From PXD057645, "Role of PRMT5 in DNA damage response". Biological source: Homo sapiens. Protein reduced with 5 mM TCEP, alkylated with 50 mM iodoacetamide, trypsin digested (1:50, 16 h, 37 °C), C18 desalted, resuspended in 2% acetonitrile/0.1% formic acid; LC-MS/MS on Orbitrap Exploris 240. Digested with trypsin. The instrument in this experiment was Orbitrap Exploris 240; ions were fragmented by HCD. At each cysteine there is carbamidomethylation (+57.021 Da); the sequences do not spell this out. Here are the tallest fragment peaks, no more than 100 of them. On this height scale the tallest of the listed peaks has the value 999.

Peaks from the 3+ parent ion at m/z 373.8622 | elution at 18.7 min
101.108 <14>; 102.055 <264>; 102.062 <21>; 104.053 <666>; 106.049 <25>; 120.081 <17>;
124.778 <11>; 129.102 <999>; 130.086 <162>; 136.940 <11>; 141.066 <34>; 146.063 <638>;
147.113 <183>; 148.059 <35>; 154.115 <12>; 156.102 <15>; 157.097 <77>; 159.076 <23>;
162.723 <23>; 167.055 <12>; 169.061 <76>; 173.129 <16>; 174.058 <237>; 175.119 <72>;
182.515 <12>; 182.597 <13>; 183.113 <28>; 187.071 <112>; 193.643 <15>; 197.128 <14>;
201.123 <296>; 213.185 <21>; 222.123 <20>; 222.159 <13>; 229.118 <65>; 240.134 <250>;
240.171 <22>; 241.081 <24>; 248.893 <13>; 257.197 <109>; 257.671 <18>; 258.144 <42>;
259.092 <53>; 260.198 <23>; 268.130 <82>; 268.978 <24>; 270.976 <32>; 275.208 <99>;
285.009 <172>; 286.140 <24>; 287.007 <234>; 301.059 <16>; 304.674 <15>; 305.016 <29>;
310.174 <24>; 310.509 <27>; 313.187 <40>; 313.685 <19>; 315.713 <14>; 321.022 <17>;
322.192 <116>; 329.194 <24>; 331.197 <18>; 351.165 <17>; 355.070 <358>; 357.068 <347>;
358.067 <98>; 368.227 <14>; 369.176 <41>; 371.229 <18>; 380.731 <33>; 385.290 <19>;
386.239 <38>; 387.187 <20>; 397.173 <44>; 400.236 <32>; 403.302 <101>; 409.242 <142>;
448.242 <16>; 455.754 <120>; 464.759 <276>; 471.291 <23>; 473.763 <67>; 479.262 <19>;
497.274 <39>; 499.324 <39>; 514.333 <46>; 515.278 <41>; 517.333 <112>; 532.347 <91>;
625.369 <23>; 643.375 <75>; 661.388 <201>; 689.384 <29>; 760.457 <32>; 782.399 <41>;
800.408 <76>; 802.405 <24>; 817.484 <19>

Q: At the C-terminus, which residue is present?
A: Lysine [K].

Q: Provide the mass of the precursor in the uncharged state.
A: Take the m/z, subtract 1.00728, multiply what remains by 3, and you get 1118.565 Da.

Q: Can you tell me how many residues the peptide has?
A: Residues: 9.

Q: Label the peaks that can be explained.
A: 147.113 [y1 +K]; 275.208 [y2 +K]; 403.302 [y3 +K]; 532.347 [y4 +E]; 661.388 [y5 +E]; 331.197 [y5^2+]; 760.457 [y6 +V]; 380.731 [y6^2+]; 817.484 [y7 +G]; 409.242 [y7^2+]; 473.763 [y8^2+ +E]; 174.058 [b1 +[Acetyl]-M]; 129.102 [y1-18]; 130.086 [y1-17]; 257.197 [y2-18]; 385.290 [y3-18]; 193.643 [y3-17^2+]; 514.333 [y4-18]; 257.671 [y4-18^2+]; 643.375 [y5-18]; 322.192 [y5-18^2+]; 400.236 [y7-18^2+]; 464.759 [y8-18^2+]; 146.063 [a1]; 268.130 [int(EGV-18)]; 286.140 [int(EGV)]; 368.227 [int(EKK-18)]; 369.176 [int(EEK-18)]; 386.239 [int(EKK)]; 387.187 [int(EEK)]; 515.278 [int(EEKK)]; 101.108 [K immonium]; 102.055 [E immonium]; 104.053 [M immonium]

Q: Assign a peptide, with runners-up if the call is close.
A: [Acetyl]-MEGVEEKKK
Assignment confidence: very high

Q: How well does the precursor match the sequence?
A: The mass error is +0.5 ppm, as the calculated m/z is 373.8620.

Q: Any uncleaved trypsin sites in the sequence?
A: Missed cleavage count: 2; located after K7 and K8.

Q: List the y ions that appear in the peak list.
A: y1, y2, y3, y4, y5, y6, y7 and y8.